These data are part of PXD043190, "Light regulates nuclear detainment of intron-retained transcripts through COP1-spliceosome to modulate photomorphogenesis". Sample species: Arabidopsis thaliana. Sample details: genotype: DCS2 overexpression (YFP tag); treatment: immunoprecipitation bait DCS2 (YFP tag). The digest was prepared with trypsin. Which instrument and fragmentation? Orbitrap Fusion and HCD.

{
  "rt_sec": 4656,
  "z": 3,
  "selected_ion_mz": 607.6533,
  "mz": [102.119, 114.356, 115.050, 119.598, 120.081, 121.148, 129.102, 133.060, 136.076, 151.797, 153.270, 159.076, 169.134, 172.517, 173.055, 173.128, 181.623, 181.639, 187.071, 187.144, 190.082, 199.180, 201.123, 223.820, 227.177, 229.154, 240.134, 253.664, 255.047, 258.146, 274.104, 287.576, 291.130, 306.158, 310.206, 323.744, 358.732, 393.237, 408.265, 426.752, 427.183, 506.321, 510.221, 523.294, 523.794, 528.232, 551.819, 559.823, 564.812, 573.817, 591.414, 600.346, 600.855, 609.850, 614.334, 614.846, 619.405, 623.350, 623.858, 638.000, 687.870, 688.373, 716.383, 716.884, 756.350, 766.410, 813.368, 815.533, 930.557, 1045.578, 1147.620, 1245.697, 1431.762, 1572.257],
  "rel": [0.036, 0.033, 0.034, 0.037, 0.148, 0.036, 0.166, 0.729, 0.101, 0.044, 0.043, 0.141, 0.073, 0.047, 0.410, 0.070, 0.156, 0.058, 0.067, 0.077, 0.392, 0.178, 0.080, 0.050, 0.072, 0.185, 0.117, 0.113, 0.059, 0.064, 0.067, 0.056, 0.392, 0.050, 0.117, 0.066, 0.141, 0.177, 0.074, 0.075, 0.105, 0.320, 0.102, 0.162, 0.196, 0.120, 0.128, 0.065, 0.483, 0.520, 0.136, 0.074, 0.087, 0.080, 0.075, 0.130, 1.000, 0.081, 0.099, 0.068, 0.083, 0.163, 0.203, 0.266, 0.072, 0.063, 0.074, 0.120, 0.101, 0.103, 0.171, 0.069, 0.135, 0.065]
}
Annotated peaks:
ion	m/z
b5	619.405
y1	133.060
b10(2+)	573.817
b10-18(2+)	564.812
y2-17	173.055
y3	291.130
y2	190.082
b4	506.321
b13(2+) iso1	716.884
b13(2+)	716.383
b9(2+) iso1	523.794
int(IL-28)	199.180
b3	393.237
b9(2+)	523.294
b2-17(2+)	120.081
b6(2+)	358.732
int(TG)	159.076
b13	1431.762
int(PVDDT)	528.232
b7	815.533
int(GVT-18)	240.134
b5(2+)	310.206
b4(2+)	253.664
int(PVDD)	427.183
b9	1045.578
b8	930.557
b11(2+) iso1	623.858
b12(2+)	687.870
b11(2+)	623.350
int(TV)	201.123
b7(2+)	408.265
int(IL)	227.177
int(TV-28)	173.128
b11	1245.697
int(EG)	187.071
y3-17	274.104
int(GVT)	258.146
y1-18	115.050
Potential peptides:
#1 RVHILPVDDTVEGVTGN: 0.99
Formula: C78H129N23O27
Precursor error: -2.6 ppm
Matched intensity: 72%
Observed mass: 1819.938 Da
Cleavage: one end was not made by the enzyme